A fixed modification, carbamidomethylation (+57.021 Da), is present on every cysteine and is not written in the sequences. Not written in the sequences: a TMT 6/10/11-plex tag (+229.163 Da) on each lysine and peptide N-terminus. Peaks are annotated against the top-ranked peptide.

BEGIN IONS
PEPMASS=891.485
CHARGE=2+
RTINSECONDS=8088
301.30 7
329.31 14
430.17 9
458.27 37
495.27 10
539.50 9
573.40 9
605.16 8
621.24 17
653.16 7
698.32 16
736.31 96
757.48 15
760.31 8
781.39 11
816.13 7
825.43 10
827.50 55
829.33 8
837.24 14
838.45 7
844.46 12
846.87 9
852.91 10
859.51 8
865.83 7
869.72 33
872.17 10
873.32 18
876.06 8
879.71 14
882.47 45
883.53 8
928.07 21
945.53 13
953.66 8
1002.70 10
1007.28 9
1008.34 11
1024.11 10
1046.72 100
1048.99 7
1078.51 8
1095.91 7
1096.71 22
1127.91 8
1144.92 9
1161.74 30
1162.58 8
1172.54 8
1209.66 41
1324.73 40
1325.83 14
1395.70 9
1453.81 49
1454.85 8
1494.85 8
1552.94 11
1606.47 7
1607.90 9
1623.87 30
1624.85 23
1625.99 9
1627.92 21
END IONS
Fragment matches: 573.40 [y4]; 757.48 [y6]; 844.46 [y7]; 945.53 [y8]; 1046.72 [y9]; 1161.74 [y10]; 1324.73 [y11]; 1453.81 [y12]; 329.31 [b1]; 458.27 [b2]; 621.24 [b3]; 736.31 [b4]; 837.24 [b5]; 1096.71 [b8]; 1209.66 [b9]; 1395.70 [b10]; 1494.85 [b11]; 1607.90 [b12]; 827.50 [y7-17]; 1078.51 [b8-18]; 301.30 [a1]; 430.17 [a2]; 882.47 [precursor-18^2]; 1162.58 [y10 iso1]; 1325.83 [y11 iso1]; 1454.85 [y12 iso1]
Top candidate: VEYDTTSALWVLR (prob. 99%)
Modifications: only the fixed ones
Formula: C79[13C]4H129N18[15N]O24
Monoisotopic mass: 1780.9562 Da
Share of listed intensity explained: 61%
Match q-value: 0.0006
Protein match: Conditioned medium factor receptor 1 (PAPYR_8008, A0ABQ8UBP1)
Protein's organism: Paratrimastix pyriformis
Measured neutral mass: 1780.955 Da

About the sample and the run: Sample source (organism): Paratrimastix pyriformis. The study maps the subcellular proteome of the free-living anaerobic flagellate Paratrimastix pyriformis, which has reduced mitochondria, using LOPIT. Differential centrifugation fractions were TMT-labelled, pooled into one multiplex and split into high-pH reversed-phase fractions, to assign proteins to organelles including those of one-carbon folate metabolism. Experimental condition: material: cells; tmt channels: differential centrifugation subcellular fractions (LOPIT). Peptides were generated by digestion with trypsin. Run on Orbitrap Fusion, fragmented with CID. Fragment tolerance: 0.5 m/z.